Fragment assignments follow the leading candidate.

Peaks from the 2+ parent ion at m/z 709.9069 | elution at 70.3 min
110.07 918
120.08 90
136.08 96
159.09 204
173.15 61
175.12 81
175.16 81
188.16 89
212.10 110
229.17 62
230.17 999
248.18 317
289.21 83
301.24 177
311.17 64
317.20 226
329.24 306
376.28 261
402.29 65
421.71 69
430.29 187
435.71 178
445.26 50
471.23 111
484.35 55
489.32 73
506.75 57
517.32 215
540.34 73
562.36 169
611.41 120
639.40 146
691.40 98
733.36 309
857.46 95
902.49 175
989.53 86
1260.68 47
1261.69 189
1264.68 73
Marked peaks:
159.09	immonium W
230.17	intact tag
289.21	a1
317.20	b1
376.28	y1
402.29	a2
430.29	b2
489.32	a3
517.32	b3
562.36	y2
691.40	y3
857.46	b6
902.49	y5
989.53	y6
Likeliest peptide: [+229.1629]-SLSPNEWK[+229.1629] - almost certain
Modified residues: a TMT 6/10/11-plex tag on the N-terminus and a TMT 6/10/11-plex tag on K8 | Molecular formula: C59[13C]8H105N13[15N]2O18 | Calculated monoisotopic mass: 1417.7971 Da | Mass error: +1.5 ppm | Cleavages seen: 6 of 7 | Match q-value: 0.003 | Precursor neutral mass: 1417.799 Da | Residues whose order the peaks leave open: P4-N5

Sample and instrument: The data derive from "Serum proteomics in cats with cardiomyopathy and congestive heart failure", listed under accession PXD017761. Taxonomy: Felis catus. Sample details: material: serum. The protease here was trypsin. Spectra were acquired on Q Exactive.